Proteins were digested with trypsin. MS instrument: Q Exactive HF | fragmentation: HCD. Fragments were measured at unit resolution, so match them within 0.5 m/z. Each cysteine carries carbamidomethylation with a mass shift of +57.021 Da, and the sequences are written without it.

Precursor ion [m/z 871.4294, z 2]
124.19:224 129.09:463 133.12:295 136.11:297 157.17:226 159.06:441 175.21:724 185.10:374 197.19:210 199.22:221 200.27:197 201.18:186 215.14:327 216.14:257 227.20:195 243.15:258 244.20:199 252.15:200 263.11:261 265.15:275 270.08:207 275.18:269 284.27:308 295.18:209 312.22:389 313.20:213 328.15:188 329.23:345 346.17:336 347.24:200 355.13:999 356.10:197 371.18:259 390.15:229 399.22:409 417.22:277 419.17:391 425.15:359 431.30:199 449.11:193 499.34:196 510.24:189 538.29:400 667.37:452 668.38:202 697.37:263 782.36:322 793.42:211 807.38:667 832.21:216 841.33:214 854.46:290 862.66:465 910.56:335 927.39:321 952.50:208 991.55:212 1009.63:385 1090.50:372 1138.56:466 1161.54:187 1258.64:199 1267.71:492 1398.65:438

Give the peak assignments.
175.21 (y1+), 312.22 (y2+), 425.15 (y3+), 538.29 (y4+), 667.37 (y5+), 782.36 (y6+), 910.56 (y7+), 1009.63 (y8+), 1138.56 (y9+), 1267.71 (y10+), 1398.65 (y11+), 807.38 (y13++), 832.21 (b7+), 157.17 (y1-H2O+), 295.18 (y2-NH3+), 991.55 (y8-H2O+), 199.22 (b2-NH3+), 862.66 (p-H2O++), 668.38 (y5+ isotope)

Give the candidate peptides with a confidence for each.
KSQMEEVQDELIHR
Posterior probability: 0.99

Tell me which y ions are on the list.
y1, y2, y3, y4, y5, y6, y7, y8, y9, y10, y11 and y13.

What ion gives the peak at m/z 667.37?
The peak at m/z 667.37 comes from y5+, that is, the last 5 residues (ELIHR), charge 1+.